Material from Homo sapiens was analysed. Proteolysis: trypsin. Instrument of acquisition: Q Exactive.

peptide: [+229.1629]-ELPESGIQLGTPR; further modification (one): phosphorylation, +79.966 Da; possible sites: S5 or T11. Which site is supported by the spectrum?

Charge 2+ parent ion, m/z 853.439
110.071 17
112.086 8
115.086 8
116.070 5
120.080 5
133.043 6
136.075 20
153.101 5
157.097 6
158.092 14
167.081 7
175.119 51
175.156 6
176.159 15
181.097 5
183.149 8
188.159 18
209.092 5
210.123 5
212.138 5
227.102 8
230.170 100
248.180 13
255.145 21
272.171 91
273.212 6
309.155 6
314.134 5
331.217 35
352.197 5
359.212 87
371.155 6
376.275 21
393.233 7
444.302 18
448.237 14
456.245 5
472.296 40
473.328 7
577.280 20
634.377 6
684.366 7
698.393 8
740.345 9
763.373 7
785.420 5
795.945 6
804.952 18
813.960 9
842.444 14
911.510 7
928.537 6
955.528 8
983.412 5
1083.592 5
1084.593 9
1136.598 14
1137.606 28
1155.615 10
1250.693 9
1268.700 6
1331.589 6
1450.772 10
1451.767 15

With the modification on T11 there is a fit to b6 at 842.444, b7 at 955.528 and b8 at 1083.592; with it on S5 there is not. It is on T11, making the peptide [+229.1629]-ELPESGIQLGT[+79.9663]PR.

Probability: 99%
Fragment matches:
imm R-NH3	112.09
y1-NH3	158.09
y1	175.12
internal PE-H2O	209.09
internal PE	227.10
intact tag	230.17
y2-NH3	255.15
y2	272.17
internal PES	314.13
a1	331.22
b1	359.21
internal PESG	371.16
a2	444.30
b2	472.30
b4	698.39
b5	785.42
b6	842.44
b7	955.53
b8	1083.59
y11-H3PO4	1136.60